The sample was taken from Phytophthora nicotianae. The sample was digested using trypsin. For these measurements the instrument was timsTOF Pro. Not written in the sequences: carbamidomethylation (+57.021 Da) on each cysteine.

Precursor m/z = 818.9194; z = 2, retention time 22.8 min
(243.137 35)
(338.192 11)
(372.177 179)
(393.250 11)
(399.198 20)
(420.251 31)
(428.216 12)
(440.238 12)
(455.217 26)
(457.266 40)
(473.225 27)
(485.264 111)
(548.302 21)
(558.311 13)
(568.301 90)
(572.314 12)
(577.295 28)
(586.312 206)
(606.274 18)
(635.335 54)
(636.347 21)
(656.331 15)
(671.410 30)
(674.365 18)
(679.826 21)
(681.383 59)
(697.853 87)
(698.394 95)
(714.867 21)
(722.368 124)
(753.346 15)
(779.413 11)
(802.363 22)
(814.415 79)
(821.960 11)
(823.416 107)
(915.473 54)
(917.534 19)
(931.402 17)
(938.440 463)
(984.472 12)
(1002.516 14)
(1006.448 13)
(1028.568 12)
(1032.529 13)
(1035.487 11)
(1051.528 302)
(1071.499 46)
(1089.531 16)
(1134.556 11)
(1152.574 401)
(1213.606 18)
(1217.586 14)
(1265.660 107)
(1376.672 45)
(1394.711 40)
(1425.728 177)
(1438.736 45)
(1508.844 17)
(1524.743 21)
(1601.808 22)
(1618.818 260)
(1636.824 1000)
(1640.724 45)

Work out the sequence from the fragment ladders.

The neutral mass of the precursor (m/z 818.9194, 2+) is 1635.824 Da.

The y series is read from the C-terminus and starts from water plus a proton (19.018):
y 420.251: +401.233 = a gap, not read here
y 548.302: +128.051 = Q
y 635.335: +87.033 = S
y 722.368: +87.033 = S
y 823.416: +101.048 = T
y 938.440: +115.024 = D
y 1051.528: +113.088 = L/I
y 1152.574: +101.046 = T
y 1265.660: +113.086 = L/I
y 1394.711: +129.051 = E
Subtract the last y ion from the whole peptide (MH+): 242.12 = a gap that fits E + L/I, or K + N, or N + Q (order open)

b series, read from the N-terminus, starting from a proton (1.007):
b2 243.137: +242.130 = a gap that fits E + L/I, or K + N (order open)
b3 372.177: +129.040 = E
b4 485.264: +113.087 = L/I
b5 586.312: +101.048 = T
b7 814.415: +228.103 = a gap that fits D + L/I, or E + V, or M + P, or N + N (order open)
b8 915.473: +101.058 = T
b9 1002.516: +87.043 = S
b10 1089.531: +87.015 = S
b11 1217.586: +128.055 = Q
(MH+ - H2O) less the final b ion: 401.23 = a gap, not read here

Together the steps give {242.130}ELTLDTSSQ{401.233}, with each open stretch written as its mass. I and L are not distinguished.

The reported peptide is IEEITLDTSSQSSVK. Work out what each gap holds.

- IE: calculated 242.127, observed 242.130
- SSVK: calculated 401.227, observed 401.233
The whole peptide comes to 1635.820 Da, against 1635.824 measured.

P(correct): 99%
Interpreted peaks: 243.14: b(2) | 372.18: b(3) | 420.25: y(4) | 457.27: a(4) | 473.23: int(EEIT) | 485.26: b(4) | 548.30: y(5) | 558.31: a(5) | 568.30: b(5)-H2O | 586.31: b(5) | 635.34: y(6) | 681.38: b(6)-H2O | 697.85: y(13) 2+ | 722.37: y(7) | 814.42: b(7) | 823.42: y(8) | 915.47: b(8) | 938.44: y(9) | 984.47: b(9)-H2O | 1002.52: b(9) | 1051.53: y(10) | 1071.50: b(10)-H2O | 1089.53: b(10) | 1134.56: y(11)-H2O | 1152.57: y(11) | 1217.59: b(11) | 1265.66: y(12) | 1376.67: y(13)-H2O | 1394.71: y(13) | 1636.82: prec